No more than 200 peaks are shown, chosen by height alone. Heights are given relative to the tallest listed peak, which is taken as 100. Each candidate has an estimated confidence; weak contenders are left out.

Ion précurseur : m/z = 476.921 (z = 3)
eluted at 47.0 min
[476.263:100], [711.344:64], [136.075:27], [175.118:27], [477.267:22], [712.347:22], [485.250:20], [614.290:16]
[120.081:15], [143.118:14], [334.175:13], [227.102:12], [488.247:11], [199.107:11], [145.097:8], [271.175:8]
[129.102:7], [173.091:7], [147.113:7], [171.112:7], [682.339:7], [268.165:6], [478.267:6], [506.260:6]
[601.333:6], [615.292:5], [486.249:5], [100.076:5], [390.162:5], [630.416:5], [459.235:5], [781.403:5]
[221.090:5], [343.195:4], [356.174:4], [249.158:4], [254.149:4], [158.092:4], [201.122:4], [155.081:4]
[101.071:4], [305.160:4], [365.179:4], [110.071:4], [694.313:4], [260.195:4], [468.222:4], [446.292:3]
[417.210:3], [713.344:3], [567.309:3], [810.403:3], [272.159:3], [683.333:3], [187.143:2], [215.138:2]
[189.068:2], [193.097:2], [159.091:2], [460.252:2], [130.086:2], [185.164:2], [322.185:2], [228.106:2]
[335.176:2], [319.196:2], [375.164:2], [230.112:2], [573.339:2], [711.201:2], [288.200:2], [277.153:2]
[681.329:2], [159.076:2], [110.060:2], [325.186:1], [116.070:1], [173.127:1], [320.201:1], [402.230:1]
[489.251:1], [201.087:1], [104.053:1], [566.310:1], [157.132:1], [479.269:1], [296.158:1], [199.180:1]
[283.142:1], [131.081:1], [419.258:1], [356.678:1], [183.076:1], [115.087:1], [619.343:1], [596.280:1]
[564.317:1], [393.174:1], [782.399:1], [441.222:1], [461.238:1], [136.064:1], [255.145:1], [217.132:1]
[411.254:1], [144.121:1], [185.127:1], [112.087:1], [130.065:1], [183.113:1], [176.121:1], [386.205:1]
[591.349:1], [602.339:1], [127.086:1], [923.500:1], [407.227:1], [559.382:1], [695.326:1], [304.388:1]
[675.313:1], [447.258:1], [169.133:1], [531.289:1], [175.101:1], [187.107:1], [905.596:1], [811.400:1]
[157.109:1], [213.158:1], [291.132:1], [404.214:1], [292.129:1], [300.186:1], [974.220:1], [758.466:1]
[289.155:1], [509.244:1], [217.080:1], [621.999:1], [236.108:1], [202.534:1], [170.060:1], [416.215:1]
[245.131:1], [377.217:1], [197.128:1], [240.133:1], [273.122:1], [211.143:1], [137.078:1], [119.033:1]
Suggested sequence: ATLGYIVPEYFR
Confidence: firm, 99%
Mods: none
Explained intensity: 58%
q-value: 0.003
Cleavage: one end was not made by the enzyme
Order not fixed by the main ion series: A1-T2, L3-G4
Peak identities: [(175.118, "y1"), (322.185, "y2"), (485.250, "y3"), (614.290, "y4"), (711.344, "y5"), (356.174, "y5(2+)"), (810.403, "y6"), (923.500, "y7"), (173.091, "b2"), (343.195, "b4"), (506.260, "b5"), (619.343, "b6"), (157.109, "y1-H2O"), (158.092, "y1-NH3"), (305.160, "y2-NH3"), (468.222, "y3-NH3"), (596.280, "y4-H2O"), (694.313, "y5-NH3"), (155.081, "b2-H2O"), (268.165, "b3-H2O"), (325.186, "b4-H2O"), (488.247, "b5-H2O"), (601.333, "b6-H2O"), (145.097, "a2"), (478.267, "a5"), (591.349, "a6"), (143.118, "internal LG-CO"), (169.133, "internal VP-CO"), (171.112, "internal LG"), (185.164, "internal IV-CO"), (187.143, "internal TL-CO"), (193.097, "internal GY-CO"), (197.128, "internal VP"), (199.107, "internal PE-CO"), (213.158, "internal IV"), (215.138, "internal TL"), (221.090, "internal GY"), (227.102, "internal PE"), (249.158, "internal YI-CO"), (254.149, "internal TLG-H2O"), (272.159, "internal TLG"), (277.153, "internal YI"), (334.175, "internal LGY"), (390.162, "internal PEY"), (447.258, "internal LGYI"), (112.087, "imm R-NH3"), (120.081, "imm F"), (136.075, "imm Y"), (137.078, "imm Y 13C"), (144.121, "internal LG-CO 13C"), (176.121, "y1 13C"), (228.106, "internal PE 13C"), (335.176, "internal LGY 13C"), (356.678, "y5(2+) 13C"), (479.269, "a5 13C"), (486.249, "y3 13C"), (489.251, "b5-H2O 13C"), (602.339, "b6-H2O 13C"), (615.292, "y4 13C"), (712.347, "y5 13C"), (713.344, "y5 13C2"), (811.400, "y6 13C")]

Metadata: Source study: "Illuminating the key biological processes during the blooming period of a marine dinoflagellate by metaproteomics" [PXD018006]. Sample origin: Prorocentrum donghaiense. Sample conditions: material: cells (field phytoplankton); setting: coastal sea, dinoflagellate bloom area; extract: tryptic peptides, high-pH reversed-phase fraction. Cleaved with trypsin. Measured on Q Exactive HF (HCD).